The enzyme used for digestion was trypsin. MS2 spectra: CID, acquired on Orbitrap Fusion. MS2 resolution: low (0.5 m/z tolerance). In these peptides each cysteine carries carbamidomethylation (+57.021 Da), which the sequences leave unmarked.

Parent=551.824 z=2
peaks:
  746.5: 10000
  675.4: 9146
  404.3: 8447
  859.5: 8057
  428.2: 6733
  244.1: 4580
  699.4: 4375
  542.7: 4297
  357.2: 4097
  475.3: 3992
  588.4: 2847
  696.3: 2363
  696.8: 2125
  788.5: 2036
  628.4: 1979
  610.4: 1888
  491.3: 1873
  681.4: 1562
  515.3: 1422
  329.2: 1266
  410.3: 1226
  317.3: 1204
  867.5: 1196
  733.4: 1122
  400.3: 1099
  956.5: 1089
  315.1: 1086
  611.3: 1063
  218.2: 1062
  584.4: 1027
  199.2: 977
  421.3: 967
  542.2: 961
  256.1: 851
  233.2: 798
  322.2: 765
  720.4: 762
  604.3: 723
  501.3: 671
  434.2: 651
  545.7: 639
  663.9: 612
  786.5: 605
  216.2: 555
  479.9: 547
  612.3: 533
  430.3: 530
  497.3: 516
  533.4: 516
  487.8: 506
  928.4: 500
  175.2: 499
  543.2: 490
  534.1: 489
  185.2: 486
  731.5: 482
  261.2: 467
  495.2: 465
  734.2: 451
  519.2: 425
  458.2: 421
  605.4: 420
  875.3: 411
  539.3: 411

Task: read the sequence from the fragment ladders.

In neutral form, the 2+ precursor at m/z 551.824 has a mass of 1101.633 Da.

Start at 19.018 (water plus a proton) and follow the y series from the C-terminus:
y2 218.2: +199.2 = possibly A + K/Q (order not shown)
y3 317.3: +99.1 = V
y4 404.3: +87.0 = S
y5 475.3: +71.0 = A
y6 588.4: +113.1 = L/I
y7 675.4: +87.0 = S
y8 746.5: +71.1 = A
y9 859.5: +113.0 = L/I
What remains between the final y ion and the whole peptide (MH+)? 243.1 = possibly D + K/Q, or E + N, or G + W, or R + S (order not shown)

The b-ion series, read from the N-terminus, with a start of 1.007 (one proton):
b? 244.1: +243.1 = possibly D + K/Q, or E + N, or G + W, or R + S (order not shown)
b? 357.2: +113.1 = L/I
b? 428.2: +71.0 = A
b? 515.3: +87.1 = S
b? 628.4: +113.1 = L/I
b? 699.4: +71.0 = A
b? 786.5: +87.1 = S
b? 956.5: +170.0 = possibly A + V, or G + L/I (order not shown)
Gap between the last b ion and the whole peptide (MH+, less water): 128.1 = K/Q

Joining the ladders at b 956.5 and y 218.2: 71.1 = A

The steps fix <243.1>LASLASVA(K/Q), where a mass stands for residues that they leave open. Leu and Ile weigh the same, so both are written L.

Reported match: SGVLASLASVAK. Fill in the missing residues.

SGV accounts for the 243.1 gap (calc. 243.122).
Whole peptide: calculated 1101.639 Da, measured 1101.633.

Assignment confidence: 0.99
Peak labels:
y8	746.5
y7	675.4
y4	404.3
y9	859.5
b5	428.2
b3	244.1
b8	699.4
precursor-H2O++	542.7
b4	357.2
y5	475.3
y6	588.4
b7	628.4
b7-H2O	610.4
b8-H2O	681.4
b6	515.3
a4	329.2
b5-H2O	410.3
y3	317.3
b10-H2O	867.5
a5	400.3
b11	956.5
y2	218.2
y9-H2O++	421.3
b9	786.5
a3	216.2
y10++	479.9
y9++	430.3
b6-H2O	497.3
y5-NH3	458.2